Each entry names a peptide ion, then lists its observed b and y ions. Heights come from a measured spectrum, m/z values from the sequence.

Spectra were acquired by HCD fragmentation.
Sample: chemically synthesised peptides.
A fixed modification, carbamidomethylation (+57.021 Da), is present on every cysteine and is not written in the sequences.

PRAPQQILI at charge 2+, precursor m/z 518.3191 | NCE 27
pico 132.102 intens. 12 y1
pico 245.186 intens. 40 y2
pico 254.161 intens. 5 b2
pico 275.658 intens. 3 b5++
pico 325.198 intens. 3 b3
pico 339.688 intens. 100 b6++
pico 358.270 intens. 2 y3
pico 396.230 intens. 98 b7++
pico 452.772 intens. 25 b8++
pico 550.310 intens. 16 b5
pico 678.368 intens. 76 b6
pico 782.477 intens. 2 y7
pico 791.452 intens. 99 b7
pico 904.536 intens. 19 b8

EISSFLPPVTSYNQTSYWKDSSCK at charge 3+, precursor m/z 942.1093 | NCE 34
pico 147.113 intens. 5 y1
pico 243.134 intens. 24 b2
pico 307.143 intens. 15 y2
pico 330.166 intens. 6 b3
pico 394.175 intens. 13 y3
pico 481.208 intens. 34 y4
pico 564.266 intens. 12 b5
pico 596.234 intens. 35 y5
pico 677.350 intens. 2 b6
pico 724.329 intens. 25 y6
pico 752.330 intens. 2 y12++
pico 833.862 intens. 2 y13++
pico 910.409 intens. 22 y7
pico 927.902 intens. 6 y15++
pico 977.436 intens. 3 y16++
pico 1025.962 intens. 15 y17++
pico 1073.472 intens. 10 y8
pico 1074.489 intens. 100 y18++
pico 1131.031 intens. 2 y19++
pico 1160.504 intens. 14 y9
pico 1261.552 intens. 10 y10
pico 1389.610 intens. 4 y11
pico 1503.653 intens. 9 y12
pico 1666.717 intens. 4 y13
pico 1753.749 intens. 5 y14
pico 1854.796 intens. 5 y15

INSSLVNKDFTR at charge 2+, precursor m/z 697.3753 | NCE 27
pico 175.119 intens. 15 y1
pico 228.134 intens. 38 b2
pico 276.167 intens. 7 y2
pico 315.166 intens. 11 b3
pico 402.198 intens. 15 b4
pico 423.235 intens. 43 y3
pico 440.238 intens. 5 y7++
pico 496.780 intens. 9 y8++
pico 515.282 intens. 9 b5
pico 538.262 intens. 28 y4
pico 540.296 intens. 22 y9++
pico 583.812 intens. 91 y10++
pico 614.351 intens. 5 b6
pico 640.833 intens. 100 y11++
pico 666.357 intens. 21 y5
pico 780.400 intens. 88 y6
pico 879.468 intens. 76 y7
pico 971.516 intens. 25 b9
pico 992.552 intens. 29 y8
pico 1079.584 intens. 33 y9
pico 1166.616 intens. 66 y10
pico 1280.659 intens. 10 y11

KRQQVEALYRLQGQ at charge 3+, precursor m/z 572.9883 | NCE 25
pico 147.076 intens. 48 y1
pico 204.098 intens. 50 y2
pico 271.164 intens. 6 b4++
pico 285.203 intens. 1 b2
pico 320.698 intens. 29 b5++
pico 332.156 intens. 7 y3
pico 382.706 intens. 5 y6++
pico 385.219 intens. 56 b6++
pico 413.262 intens. 2 b3
pico 420.738 intens. 56 b7++
pico 439.248 intens. 9 y7++
pico 445.241 intens. 5 y4
pico 474.767 intens. 4 y8++
pico 477.280 intens. 70 b8++
pico 539.288 intens. 1 y9++
pico 541.320 intens. 6 b4
pico 558.812 intens. 14 b9++
pico 601.342 intens. 21 y5
pico 636.862 intens. 18 b10++
pico 640.389 intens. 7 b5
pico 693.404 intens. 27 b11++
pico 757.434 intens. 100 b12++
pico 764.405 intens. 67 y6
pico 769.432 intens. 7 b6
pico 785.944 intens. 53 b13++
pico 794.931 intens. 10 y13++
pico 840.469 intens. 7 b7
pico 877.489 intens. 27 y7
pico 948.526 intens. 27 y8
pico 953.553 intens. 3 b8
pico 1077.569 intens. 15 y9
pico 1176.637 intens. 2 y10

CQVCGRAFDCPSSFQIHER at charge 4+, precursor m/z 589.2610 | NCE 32
pico 175.119 intens. 45 y1
pico 221.114 intens. 16 y3++
pico 277.656 intens. 15 y4++
pico 289.096 intens. 68 b2
pico 304.162 intens. 13 y2
pico 388.165 intens. 14 b3
pico 415.219 intens. 20 y6++
pico 441.220 intens. 100 y3
pico 490.215 intens. 10 b8++
pico 547.729 intens. 14 b9++
pico 550.778 intens. 67 y9++
pico 554.305 intens. 75 y4
pico 630.793 intens. 14 y10++
pico 656.293 intens. 12 y16+++
pico 682.363 intens. 77 y5
pico 689.316 intens. 14 y17+++
pico 829.432 intens. 56 y6
pico 916.464 intens. 67 y7
pico 983.936 intens. 16 y16++
pico 1003.496 intens. 41 y8
pico 1100.548 intens. 38 y9

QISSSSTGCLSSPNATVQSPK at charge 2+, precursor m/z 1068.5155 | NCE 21
pico 242.150 intens. 14 b2
pico 244.166 intens. 24 y2
pico 329.182 intens. 11 b3
pico 331.198 intens. 33 y3
pico 459.256 intens. 29 y4
pico 503.246 intens. 6 b5
pico 558.325 intens. 17 y5
pico 590.278 intens. 11 b6
pico 659.372 intens. 18 y6
pico 691.326 intens. 11 b7
pico 730.409 intens. 8 y7
pico 748.347 intens. 7 b8
pico 817.396 intens. 6 y16++
pico 860.912 intens. 7 y17++
pico 904.428 intens. 14 y18++
pico 908.378 intens. 13 b9
pico 941.505 intens. 100 y9
pico 947.944 intens. 47 y19++
pico 1021.462 intens. 28 b10
pico 1028.537 intens. 75 y10
pico 1108.494 intens. 19 b11
pico 1115.569 intens. 82 y11
pico 1195.526 intens. 24 b12
pico 1228.653 intens. 32 y12
pico 1388.684 intens. 20 y13
pico 1445.705 intens. 38 y14
pico 1477.659 intens. 7 b15
pico 1546.753 intens. 16 y15
pico 1633.785 intens. 17 y16
pico 1677.775 intens. 8 b17
pico 1720.817 intens. 6 y17
pico 1894.881 intens. 11 y19

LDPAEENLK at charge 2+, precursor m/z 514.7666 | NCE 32
pico 147.113 intens. 16 y1
pico 229.118 intens. 12 b2
pico 260.197 intens. 3 y2
pico 374.240 intens. 2 y3
pico 400.711 intens. 100 y7++
pico 458.225 intens. 7 y8++
pico 503.282 intens. 5 y4
pico 632.325 intens. 16 y5
pico 703.362 intens. 21 y6
pico 800.415 intens. 31 y7
pico 915.442 intens. 4 y8

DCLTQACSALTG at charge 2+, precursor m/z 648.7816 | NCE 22
pico 177.087 intens. 100 y2
pico 276.065 intens. 37 b2
pico 290.171 intens. 9 y3
pico 389.149 intens. 28 b3
pico 448.240 intens. 10 y5
pico 490.197 intens. 28 b4
pico 608.271 intens. 10 y6
pico 618.255 intens. 9 b5
pico 679.308 intens. 10 y7
pico 689.292 intens. 28 b6
pico 807.367 intens. 6 y8
pico 849.323 intens. 10 b7
pico 908.414 intens. 7 y9
pico 1007.392 intens. 56 b9
pico 1120.476 intens. 40 b10

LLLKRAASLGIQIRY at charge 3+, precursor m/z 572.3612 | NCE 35
pico 182.081 intens. 3 y1
pico 227.175 intens. 24 b2
pico 290.166 intens. 1 y4++
pico 312.731 intens. 1 b5++
pico 338.182 intens. 4 y2
pico 340.259 intens. 1 b3
pico 346.708 intens. 2 y5++
pico 348.250 intens. 1 b6++
pico 383.769 intens. 2 b7++
pico 427.285 intens. 4 b8++
pico 431.761 intens. 1 y7++
pico 451.266 intens. 11 y3
pico 483.827 intens. 2 b9++
pico 512.337 intens. 5 b10++
pico 568.879 intens. 2 b11++
pico 579.325 intens. 28 y4
pico 624.365 intens. 6 y11++
pico 632.909 intens. 1 b12++
pico 688.412 intens. 28 y12++
pico 692.409 intens. 7 y5
pico 695.493 intens. 1 b6
pico 744.954 intens. 100 y13++
pico 749.430 intens. 29 y6
pico 766.530 intens. 2 b7
pico 801.496 intens. 31 y14++
pico 853.562 intens. 3 b8
pico 862.515 intens. 4 y7
pico 949.547 intens. 4 y8
pico 966.646 intens. 1 b9
pico 1020.584 intens. 1 y9
pico 1023.667 intens. 5 b10
pico 1091.621 intens. 2 y10
pico 1136.751 intens. 1 b11

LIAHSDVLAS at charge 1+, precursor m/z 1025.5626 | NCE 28
pico 227.175 intens. 1 b2
pico 435.271 intens. 29 b4
pico 522.303 intens. 20 b5
pico 637.330 intens. 49 b6
pico 728.357 intens. 23 y7
pico 736.399 intens. 100 b7
pico 799.394 intens. 14 y8
pico 849.483 intens. 71 b8
pico 912.479 intens. 2 y9
pico 920.520 intens. 57 b9